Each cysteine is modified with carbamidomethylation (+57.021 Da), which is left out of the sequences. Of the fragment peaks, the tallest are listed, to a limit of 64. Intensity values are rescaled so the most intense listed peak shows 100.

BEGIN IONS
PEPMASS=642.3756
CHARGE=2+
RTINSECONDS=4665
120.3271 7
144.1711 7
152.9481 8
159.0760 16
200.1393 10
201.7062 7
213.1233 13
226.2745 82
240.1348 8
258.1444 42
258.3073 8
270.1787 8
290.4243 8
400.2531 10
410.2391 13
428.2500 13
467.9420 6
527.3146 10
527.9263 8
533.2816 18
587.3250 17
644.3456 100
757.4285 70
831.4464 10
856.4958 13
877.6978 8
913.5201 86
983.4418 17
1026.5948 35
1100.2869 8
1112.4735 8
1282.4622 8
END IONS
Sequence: SAVLGVLGGGQLGR (confident, 99%)
Modifications: none
Molecular formula: C55H98N18O17
Calculated mass: 1282.7357 Da
Precursor mass error: +0.7 ppm
Intensity explained: 65%
Bonds covered: 7 of 13
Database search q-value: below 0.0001
Observed mass: 1282.737 Da
Residues the ladder does not order: S1-A2, G9-R14
Matched peaks:
- y7, 644.3456
- y10, 913.5201
- y8, 757.4285
- b3, 258.1444
- y11, 1026.5948
- y6, 587.3250
- b2, 159.0760
- b5, 428.2500
- b5-H2O, 410.2391
- y9, 856.4958
- b6, 527.3146
- a5, 400.2531
- b3-H2O, 240.1348
- int(VLG), 270.1787

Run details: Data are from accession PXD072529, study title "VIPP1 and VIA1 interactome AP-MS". Species in the dataset: Synechocystis sp. PCC 6803 and Chlamydomonas reinhardtii. Experimental condition: extract: co-immunoprecipitation eluate, in-gel trypsin digest. Enzymatic digestion was performed using trypsin. Fragmentation was done with HCD.